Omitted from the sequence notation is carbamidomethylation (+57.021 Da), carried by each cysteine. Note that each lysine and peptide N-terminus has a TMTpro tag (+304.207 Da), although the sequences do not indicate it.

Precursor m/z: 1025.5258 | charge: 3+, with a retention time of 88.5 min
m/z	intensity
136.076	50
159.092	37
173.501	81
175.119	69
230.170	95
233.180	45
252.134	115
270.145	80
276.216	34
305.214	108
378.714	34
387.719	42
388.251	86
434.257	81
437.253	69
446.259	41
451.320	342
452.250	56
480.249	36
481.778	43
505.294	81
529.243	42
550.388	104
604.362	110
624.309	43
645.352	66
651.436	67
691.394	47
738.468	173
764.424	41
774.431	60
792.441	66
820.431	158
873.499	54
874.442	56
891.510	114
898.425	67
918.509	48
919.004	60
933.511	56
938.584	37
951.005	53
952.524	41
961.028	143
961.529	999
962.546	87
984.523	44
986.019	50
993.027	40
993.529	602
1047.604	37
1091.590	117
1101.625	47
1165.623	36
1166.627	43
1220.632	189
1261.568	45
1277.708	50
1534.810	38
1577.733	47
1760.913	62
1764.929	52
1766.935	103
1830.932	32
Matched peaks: immonium W 159.092, internal-PAT-H2O 252.134, internal-PAT 270.145, cleaved tag 305.214, b1+ 434.257, y1+ 451.320, b2+ 505.294, internal-PATMQ 529.243, y2+ 550.388, b3+ 604.362, y3+ 651.436, b4+ 691.394, y4+ 738.468, b5-H2O+ 774.431, b5+ 792.441, b6-H2O+ 873.499, b6+ 891.510, y6+ 938.584, b7+ 962.546, b8+ 1091.590, b9+ 1220.632
Peptide call: EAVSTVAEEPATMQWSDSLSTVK, high
Molecular formula: C121[13C]14H218N28[15N]4O46S
Theoretical neutral mass: 3073.5775 Da
Precursor mass error: -7.1 ppm
Matched intensity: 35%
Backbone bonds with an ion: 14 of 22
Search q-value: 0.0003
Stretches of unproven order: P10-D17, S18-L19

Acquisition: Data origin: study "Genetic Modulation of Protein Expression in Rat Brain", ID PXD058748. Species of origin: Rattus norvegicus. Experimental condition: material: whole brain. Protease: trypsin. MS/MS on Orbitrap Fusion, fragmentation by HCD.